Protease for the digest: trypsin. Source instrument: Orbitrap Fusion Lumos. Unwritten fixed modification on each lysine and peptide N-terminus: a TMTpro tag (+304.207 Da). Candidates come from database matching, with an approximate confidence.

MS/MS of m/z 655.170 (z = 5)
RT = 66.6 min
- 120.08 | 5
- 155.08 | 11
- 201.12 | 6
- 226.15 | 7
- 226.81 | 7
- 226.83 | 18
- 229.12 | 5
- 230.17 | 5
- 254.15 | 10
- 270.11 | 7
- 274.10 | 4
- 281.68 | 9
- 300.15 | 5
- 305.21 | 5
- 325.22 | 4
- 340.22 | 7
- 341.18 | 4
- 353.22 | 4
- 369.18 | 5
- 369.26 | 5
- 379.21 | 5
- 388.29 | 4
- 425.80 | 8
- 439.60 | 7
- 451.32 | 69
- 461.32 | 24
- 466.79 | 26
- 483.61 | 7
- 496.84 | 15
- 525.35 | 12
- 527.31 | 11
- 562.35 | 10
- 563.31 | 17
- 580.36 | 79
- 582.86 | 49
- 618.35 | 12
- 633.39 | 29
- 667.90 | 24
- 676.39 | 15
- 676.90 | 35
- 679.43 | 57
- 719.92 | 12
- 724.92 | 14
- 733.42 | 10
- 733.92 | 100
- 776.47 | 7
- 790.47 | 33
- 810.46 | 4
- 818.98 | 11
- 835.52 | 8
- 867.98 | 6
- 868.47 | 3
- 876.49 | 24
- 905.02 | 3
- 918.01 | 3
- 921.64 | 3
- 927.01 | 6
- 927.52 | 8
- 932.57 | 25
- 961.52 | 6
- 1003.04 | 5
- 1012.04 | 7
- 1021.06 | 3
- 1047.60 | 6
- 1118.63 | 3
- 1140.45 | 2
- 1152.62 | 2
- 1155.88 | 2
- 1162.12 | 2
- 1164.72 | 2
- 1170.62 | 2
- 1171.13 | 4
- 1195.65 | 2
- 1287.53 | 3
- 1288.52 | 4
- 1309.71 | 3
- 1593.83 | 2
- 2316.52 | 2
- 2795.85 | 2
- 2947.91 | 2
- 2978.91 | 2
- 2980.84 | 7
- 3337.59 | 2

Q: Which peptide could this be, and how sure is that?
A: KIAAGDTSNLGDTSTLADPGVVEK - confident, 99%

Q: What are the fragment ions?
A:
- internal PG, 155.08
- internal VE-CO, 201.12
- internal VE, 229.12
- internal PGV, 254.15
- internal DPG, 270.11
- internal GDT, 274.10
- y2-H2O++, 281.68
- internal LAD, 300.15
- cleaved tag, 305.21
- y3++, 340.22
- internal PGVV, 353.22
- internal DPGV, 369.18
- b1++, 369.26
- b2++, 425.80
- y1, 451.32
- b3++, 461.32
- y6++, 466.79
- b4++, 496.84
- b5++, 525.35
- y2-H2O, 562.35
- y2, 580.36
- b6++, 582.86
- b7++, 633.39
- b8-H2O++, 667.90
- b8++, 676.90
- y3, 679.43
- b9-H2O++, 724.92
- b9++, 733.92
- b10++, 790.47
- b11-NH3++, 810.46
- b11++, 818.98
- y5, 835.52
- b12-NH3++, 867.98
- b12++, 876.49
- b13-H2O++, 918.01
- b3, 921.64
- b13++, 927.01
- b13++ iso1, 927.52
- y6, 932.57
- b14-H2O++, 961.52
- b15-H2O++, 1012.04
- b15++, 1021.06
- y7, 1047.60
- y8, 1118.63
- b18-NH3++, 1162.12
- b6, 1164.72
- b18++, 1170.62
- b18++ iso1, 1171.13